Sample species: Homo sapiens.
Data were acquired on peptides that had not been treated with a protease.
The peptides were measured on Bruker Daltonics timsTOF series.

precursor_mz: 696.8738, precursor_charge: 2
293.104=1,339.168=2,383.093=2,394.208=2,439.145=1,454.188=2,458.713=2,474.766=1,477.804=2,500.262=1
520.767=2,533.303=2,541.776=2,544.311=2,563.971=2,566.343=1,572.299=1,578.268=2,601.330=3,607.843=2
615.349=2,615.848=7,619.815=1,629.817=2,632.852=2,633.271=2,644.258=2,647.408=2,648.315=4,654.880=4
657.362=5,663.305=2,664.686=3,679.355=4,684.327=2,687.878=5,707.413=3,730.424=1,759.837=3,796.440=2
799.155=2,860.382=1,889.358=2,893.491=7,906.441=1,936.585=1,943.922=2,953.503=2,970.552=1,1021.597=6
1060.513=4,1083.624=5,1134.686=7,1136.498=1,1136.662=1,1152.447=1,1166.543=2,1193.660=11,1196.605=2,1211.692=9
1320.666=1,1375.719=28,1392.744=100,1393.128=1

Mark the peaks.
707.413 y(5); 893.491 y(6); 1021.597 y(7); 1134.686 y(8); 500.262 b(4); 970.552 b(7); 1083.624 b(8); 1211.692 b(9); 293.104 y(2)-17; 953.503 b(7)-17; 533.303 b(8)-18(2+); 1193.660 b(9)-18; 687.878 parent-18(2+); 1392.744 parent

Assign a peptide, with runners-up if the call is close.
EELKWRKIQY
Confidence in the match: fairly confident, 90%
Not ruled out: none close

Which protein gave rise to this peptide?
Butyrophilin subfamily 3 member A3 (BTN3A3, O00478), residues 310 to 319.

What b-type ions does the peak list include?
b4, b7, b8 and b9.

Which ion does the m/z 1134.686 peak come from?
Peak m/z 1134.686 -> y(8): the last 8 residues (LKWRKIQY), charge 1+.

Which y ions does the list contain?
y5, y6, y7 and y8.